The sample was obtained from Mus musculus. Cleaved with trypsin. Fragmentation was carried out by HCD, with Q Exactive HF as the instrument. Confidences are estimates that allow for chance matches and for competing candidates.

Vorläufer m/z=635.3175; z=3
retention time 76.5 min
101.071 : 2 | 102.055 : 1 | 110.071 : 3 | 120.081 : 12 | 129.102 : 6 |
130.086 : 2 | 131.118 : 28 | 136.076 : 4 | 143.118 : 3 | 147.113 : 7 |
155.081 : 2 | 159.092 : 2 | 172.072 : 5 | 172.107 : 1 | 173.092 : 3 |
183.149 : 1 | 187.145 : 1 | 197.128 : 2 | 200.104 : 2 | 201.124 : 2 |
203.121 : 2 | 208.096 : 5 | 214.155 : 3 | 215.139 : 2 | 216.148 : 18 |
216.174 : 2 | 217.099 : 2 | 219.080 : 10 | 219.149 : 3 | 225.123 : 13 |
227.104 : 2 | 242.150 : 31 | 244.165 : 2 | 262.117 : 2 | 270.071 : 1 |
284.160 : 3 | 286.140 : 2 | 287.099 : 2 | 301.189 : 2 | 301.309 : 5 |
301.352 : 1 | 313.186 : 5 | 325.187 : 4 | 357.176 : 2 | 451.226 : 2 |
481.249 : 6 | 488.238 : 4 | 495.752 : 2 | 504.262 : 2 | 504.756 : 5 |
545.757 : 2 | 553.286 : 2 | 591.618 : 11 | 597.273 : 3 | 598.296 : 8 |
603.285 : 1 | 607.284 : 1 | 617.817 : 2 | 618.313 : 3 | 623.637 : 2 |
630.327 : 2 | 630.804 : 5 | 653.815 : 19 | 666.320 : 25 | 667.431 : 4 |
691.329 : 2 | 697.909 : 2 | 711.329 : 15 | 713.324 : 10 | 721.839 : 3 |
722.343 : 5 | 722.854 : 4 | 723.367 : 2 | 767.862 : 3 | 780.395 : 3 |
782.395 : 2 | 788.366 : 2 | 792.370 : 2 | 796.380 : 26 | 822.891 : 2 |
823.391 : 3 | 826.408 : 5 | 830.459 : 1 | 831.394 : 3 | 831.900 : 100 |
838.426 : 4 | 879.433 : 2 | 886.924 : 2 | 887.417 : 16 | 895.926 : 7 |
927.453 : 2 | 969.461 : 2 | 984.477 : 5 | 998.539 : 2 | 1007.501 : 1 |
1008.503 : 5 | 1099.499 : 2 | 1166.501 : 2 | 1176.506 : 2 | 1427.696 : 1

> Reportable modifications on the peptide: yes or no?
No modifications to list.

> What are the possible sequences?
- LQAGIDLCETRTRDLPC (confidence 99%)

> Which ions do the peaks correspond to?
[(101.071, "imm. Q"), (102.055, "imm. E"), (172.107, "internal-QA-CO"), (200.104, "internal-QA"), (214.155, "a2"), (217.099, "internal-LC"), (219.080, "y2"), (225.123, "b2-NH3"), (242.150, "b2"), (286.140, "internal-GID"), (313.186, "b3"), (357.176, "internal-AGID"), (481.249, "y8²⁺"), (597.273, "y10²⁺"), (603.285, "y5"), (653.815, "y11²⁺"), (711.329, "y12²⁺"), (796.380, "y14²⁺"), (822.891, "y15-H2O²⁺"), (823.391, "y15-NH3²⁺"), (831.900, "y15²⁺"), (886.924, "y16-H2O²⁺"), (887.417, "y16-NH3²⁺"), (895.926, "y16²⁺"), (1176.506, "y10-NH3")]